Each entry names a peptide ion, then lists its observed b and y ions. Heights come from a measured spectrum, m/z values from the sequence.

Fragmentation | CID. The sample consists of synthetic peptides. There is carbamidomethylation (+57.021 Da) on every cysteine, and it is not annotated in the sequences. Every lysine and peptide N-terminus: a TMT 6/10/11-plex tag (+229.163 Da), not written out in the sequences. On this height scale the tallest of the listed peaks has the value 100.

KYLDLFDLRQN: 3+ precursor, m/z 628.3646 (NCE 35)
1020.511 1 y8
905.484 6 y7
863.576 7 b3
811.987 2 b9 2+
792.400 1 y6
733.937 2 b8 2+
677.395 100 b7 2+
619.881 17 b6 2+
546.347 4 b5 2+
530.305 28 y4
489.805 26 b4 2+
432.291 3 b3 2+
375.749 3 b2 2+
294.218 1 b1 2+

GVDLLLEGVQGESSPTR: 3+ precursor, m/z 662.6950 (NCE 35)
1253.730 6 b10
1146.539 3 y11
1125.672 32 b9
1026.603 36 b8
1017.496 13 y10
969.582 33 b7
960.474 6 y9
861.406 51 y8
850.447 2 y16 2+
840.539 36 b6
800.912 9 y15 2+
743.399 3 y14 2+
733.348 100 y7
727.455 47 b5
686.857 3 y13 2+
676.326 21 y6
630.315 43 y12 2+
614.371 11 b4
573.773 7 y11 2+
547.283 37 y5
509.252 10 y10 2+
501.287 6 b3
480.741 4 y9 2+
460.251 87 y4
431.207 12 y8 2+
386.260 3 b2
373.219 66 y3
367.177 2 y7 2+
338.667 7 y6 2+
287.192 1 b1
276.167 2 y2
274.145 2 y5 2+
230.629 5 y4 2+

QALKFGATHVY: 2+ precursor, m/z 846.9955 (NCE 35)
1335.762 3 y10
1275.782 7 b8
1264.725 2 y9
1174.735 6 b7
1151.641 3 y8
1103.698 2 b6
1046.676 5 b5
899.608 7 b4
794.383 3 y7
756.459 78 b10 2+
706.924 100 b9 2+
647.315 2 y6
638.395 17 b8 2+
587.871 8 b7 2+
552.352 3 b6 2+
542.350 3 b3
523.842 2 b5 2+
519.256 1 y4
429.266 3 b2
418.208 2 y3
358.229 3 b1

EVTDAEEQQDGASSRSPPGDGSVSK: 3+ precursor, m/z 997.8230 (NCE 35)
1617.839 3 y15
1374.622 47 b10
1317.128 12 y24 2+
1315.717 1 y11
1308.597 4 b24 2+
1267.594 10 y23 2+
1265.081 7 b23 2+
1259.595 7 b9
1217.070 3 y22 2+
1215.546 3 b22 2+
1172.030 2 b21 2+
1159.616 59 y10
1143.520 77 b20 2+
1131.537 4 b8
1124.038 4 y20 2+
1072.584 11 y9
1059.517 9 y19 2+
1057.495 3 b18 2+
1003.478 5 b7
975.531 21 y8
960.443 9 b16 2+
930.966 3 y17 2+
916.927 15 b15 2+
878.478 3 y7
874.436 11 b6
821.457 3 y6
809.423 100 y15 2+
745.393 8 b5
706.430 60 y5
701.878 5 y12 2+
674.356 39 b4
658.362 2 y11 2+
649.408 1 y4
562.376 3 y3
559.329 2 b3
536.795 5 y9 2+
463.308 5 y2
458.281 5 b2
376.276 2 y1
359.213 4 b1

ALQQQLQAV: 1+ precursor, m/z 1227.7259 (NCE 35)
1110.647 89 b8
1039.610 100 b7
927.526 1 y8
911.551 58 b6
798.467 49 b5
670.409 17 b4
542.350 13 b3
414.291 4 b2

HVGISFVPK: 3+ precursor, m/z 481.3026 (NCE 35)
969.572 6 b7
870.503 5 b6
806.497 1 y5
723.435 2 b5
719.465 1 y4
636.403 6 b4
572.397 6 y3
533.816 1 b8 2+
523.319 2 b3
473.328 100 y2
466.298 7 b2
460.294 1 y6 2+
435.755 28 b6 2+
403.752 3 y5 2+
376.276 9 y1
367.229 1 b1
362.221 10 b5 2+
318.705 8 b4 2+
286.702 2 y3 2+
237.168 19 y2 2+

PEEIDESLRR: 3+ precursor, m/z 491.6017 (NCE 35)
942.462 6 b6
813.419 43 b5
698.392 6 b4
660.379 6 y5
649.843 37 b9 2+
585.308 31 b3
573.791 2 y9 2+
531.336 3 y4
509.270 14 y8 2+
456.266 18 b2
444.749 38 y7 2+
444.304 3 y3
388.206 5 y6 2+
331.220 100 y2
266.172 26 y4 2+
175.119 9 y1

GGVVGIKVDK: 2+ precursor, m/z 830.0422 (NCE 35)
1372.893 3 y9
1283.809 83 b9
1216.803 17 y7
1168.782 9 b8
1117.734 40 y6
1069.713 13 b7
1060.713 3 y5
947.629 20 y4
712.456 10 b6
686.950 6 y9 2+
642.408 100 b9 2+
608.905 16 y7 2+
599.371 11 b5
590.371 8 y3
584.895 9 b8 2+
559.371 8 y6 2+
542.350 20 b4
535.360 8 b7 2+
530.860 2 y5 2+
491.303 10 y2
443.282 20 b3
376.276 68 y1
344.213 5 b2
287.192 3 b1

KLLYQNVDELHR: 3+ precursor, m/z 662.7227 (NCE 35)
1674.983 3 b10
1432.856 1 b8
1399.733 3 y11
1286.649 4 y10
1173.565 12 y9
1104.718 6 b5
1010.501 12 y8
976.660 6 b4
906.525 31 b11 2+
882.443 15 y7
837.995 42 b10 2+
813.596 10 b3
781.453 75 b9 2+
768.400 9 y6
716.932 100 b8 2+
700.512 3 b2
669.331 12 y5
659.418 1 b7 2+
643.828 25 y10 2+
609.884 76 b6 2+
587.428 13 b1
554.305 73 y4
552.863 48 b5 2+
505.754 6 y8 2+
488.833 30 b4 2+
425.262 24 y3
407.302 49 b3 2+
350.760 22 b2 2+
312.178 6 y2
294.218 12 b1 2+

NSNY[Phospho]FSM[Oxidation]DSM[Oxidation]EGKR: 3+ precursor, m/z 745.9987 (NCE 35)
1284.481 2 b8
946.891 1 y13 2+
724.839 100 y10 2+
718.441 18 y4
589.398 2 y3
534.271 1 y7 2+
476.758 14 y6 2+
295.203 2 y3 2+